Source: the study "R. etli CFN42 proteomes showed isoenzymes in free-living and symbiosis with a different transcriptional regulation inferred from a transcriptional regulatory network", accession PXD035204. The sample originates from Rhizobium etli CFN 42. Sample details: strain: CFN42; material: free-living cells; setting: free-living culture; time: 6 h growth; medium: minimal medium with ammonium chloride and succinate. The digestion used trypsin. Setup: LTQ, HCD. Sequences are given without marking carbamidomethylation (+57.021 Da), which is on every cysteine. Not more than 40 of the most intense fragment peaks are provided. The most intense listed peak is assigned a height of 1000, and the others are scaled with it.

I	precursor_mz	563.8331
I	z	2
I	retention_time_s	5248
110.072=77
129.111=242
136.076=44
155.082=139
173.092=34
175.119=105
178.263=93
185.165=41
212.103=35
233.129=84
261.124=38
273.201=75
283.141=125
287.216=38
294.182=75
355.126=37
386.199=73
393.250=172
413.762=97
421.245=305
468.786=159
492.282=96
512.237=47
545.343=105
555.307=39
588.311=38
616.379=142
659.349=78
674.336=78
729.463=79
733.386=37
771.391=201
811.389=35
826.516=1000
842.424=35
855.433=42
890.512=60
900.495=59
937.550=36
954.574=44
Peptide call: ATQPLASALVR - 99%
PTMs: none
Precursor error: +0.9 ppm
Explained intensity: 48%
Source protein: Hypothetical conserved protein (RHE_CH00027, Q2KE76)
Observed mass: 1125.652 Da
Residues whose order the peaks leave open: A1-T2, S7-V10
Peak identities: 155.082 -> b2-H2O | 173.092 -> b2 | 175.119 -> y1 | 283.141 -> b3-H2O | 413.762 -> y8(2+) | 468.786 -> y9-H2O(2+) | 545.343 -> y5 | 616.379 -> y6 | 729.463 -> y7 | 826.516 -> y8 | 937.550 -> y9-NH3 | 954.574 -> y9